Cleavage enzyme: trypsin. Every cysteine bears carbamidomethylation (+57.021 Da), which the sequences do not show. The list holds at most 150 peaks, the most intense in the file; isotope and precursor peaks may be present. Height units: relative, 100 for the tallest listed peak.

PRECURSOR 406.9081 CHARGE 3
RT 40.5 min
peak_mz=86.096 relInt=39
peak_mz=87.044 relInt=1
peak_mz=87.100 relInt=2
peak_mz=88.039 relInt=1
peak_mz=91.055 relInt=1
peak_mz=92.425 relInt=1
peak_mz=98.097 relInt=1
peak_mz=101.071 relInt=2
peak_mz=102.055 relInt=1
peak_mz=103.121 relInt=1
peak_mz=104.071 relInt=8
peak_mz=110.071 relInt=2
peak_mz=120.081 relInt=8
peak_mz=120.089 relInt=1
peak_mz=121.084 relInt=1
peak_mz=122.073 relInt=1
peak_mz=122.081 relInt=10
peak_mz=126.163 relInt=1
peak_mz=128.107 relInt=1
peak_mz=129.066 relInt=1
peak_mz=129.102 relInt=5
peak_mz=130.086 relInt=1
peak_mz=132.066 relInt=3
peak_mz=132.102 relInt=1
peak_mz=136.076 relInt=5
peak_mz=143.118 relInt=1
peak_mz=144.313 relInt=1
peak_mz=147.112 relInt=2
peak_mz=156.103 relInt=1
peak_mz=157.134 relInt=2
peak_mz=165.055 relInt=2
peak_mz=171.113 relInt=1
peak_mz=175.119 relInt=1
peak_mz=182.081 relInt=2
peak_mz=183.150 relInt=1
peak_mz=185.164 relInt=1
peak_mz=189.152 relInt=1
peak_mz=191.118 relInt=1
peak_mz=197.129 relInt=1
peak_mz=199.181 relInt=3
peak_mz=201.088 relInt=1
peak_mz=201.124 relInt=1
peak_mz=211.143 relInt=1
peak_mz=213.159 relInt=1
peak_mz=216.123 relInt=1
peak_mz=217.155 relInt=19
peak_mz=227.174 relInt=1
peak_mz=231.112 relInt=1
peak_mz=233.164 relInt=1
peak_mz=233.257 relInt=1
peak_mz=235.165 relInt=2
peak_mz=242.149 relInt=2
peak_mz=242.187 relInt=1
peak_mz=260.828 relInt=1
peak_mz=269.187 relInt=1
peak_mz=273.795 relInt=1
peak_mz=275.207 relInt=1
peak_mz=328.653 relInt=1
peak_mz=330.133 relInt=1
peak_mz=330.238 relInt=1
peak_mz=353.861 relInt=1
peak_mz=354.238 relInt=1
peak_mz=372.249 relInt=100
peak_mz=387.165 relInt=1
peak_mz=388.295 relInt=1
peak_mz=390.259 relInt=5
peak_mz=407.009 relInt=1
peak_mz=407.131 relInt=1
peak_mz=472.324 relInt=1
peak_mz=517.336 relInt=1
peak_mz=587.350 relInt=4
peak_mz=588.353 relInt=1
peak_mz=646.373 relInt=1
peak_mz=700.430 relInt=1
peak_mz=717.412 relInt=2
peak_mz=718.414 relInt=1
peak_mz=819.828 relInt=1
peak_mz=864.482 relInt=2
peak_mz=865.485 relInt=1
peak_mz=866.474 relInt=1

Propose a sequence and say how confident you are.
LGALFAEELKK
Assignment confidence: 99%

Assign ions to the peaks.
[(86.096, "imm. L/I"), (87.100, "imm. L/I M+1"), (102.055, "imm. E"), (120.081, "imm. F"), (121.084, "imm. F M+1"), (129.102, "y1-H2O+"), (130.086, "y1-NH3+"), (143.118, "a2+"), (147.112, "y1+"), (171.113, "b2+"), (242.149, "b3+"), (275.207, "y2+"), (388.295, "y3+"), (517.336, "y4+"), (646.373, "y5+"), (717.412, "y6+"), (718.414, "y6+ M+1"), (864.482, "y7+"), (865.485, "y7+ M+1")]

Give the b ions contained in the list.
b2 and b3.